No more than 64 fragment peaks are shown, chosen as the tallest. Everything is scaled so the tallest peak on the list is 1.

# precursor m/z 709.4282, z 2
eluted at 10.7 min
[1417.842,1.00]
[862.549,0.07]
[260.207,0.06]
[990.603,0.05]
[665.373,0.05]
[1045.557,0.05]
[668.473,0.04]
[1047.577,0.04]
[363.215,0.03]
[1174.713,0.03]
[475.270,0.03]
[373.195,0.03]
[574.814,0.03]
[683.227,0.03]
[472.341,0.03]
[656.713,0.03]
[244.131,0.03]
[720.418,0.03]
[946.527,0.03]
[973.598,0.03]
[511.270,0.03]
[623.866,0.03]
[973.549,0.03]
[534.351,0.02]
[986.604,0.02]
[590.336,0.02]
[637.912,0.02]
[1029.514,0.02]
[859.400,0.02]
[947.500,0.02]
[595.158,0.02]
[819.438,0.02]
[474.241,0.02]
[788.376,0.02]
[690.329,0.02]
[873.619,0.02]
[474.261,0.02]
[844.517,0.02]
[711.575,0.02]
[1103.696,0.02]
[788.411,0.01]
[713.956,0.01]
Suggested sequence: SGVALQHGPVVLLK
Match confidence: strong
PTMs: none
Calculated monoisotopic mass: 1416.8453 Da
Error: -2.4 ppm
Share of listed intensity explained: 15%
Bonds covered: 6 of 13
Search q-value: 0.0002
From protein: Epididymis-specific alpha-mannosidase (Man2b2, O54782)
Location: 848-861
Organism: Mus musculus
Order taken from the database: S1-V3, H7-G8, P9-V10, V11-K14
Peak annotations: 862.549 = y8 | 990.603 = y9 | 668.473 = y6 | 1174.713 = y11 | 472.341 = y4 | 244.131 = b3 | 946.527 = b10 | 973.598 = y9-NH3 | 1103.696 = y10

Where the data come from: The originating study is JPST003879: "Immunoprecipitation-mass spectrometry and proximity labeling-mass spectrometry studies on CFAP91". The sample was prepared from Mus musculus. Experimental condition: method: nanoLC-MS/MS, timsTOF Pro. Digestion protease: trypsin.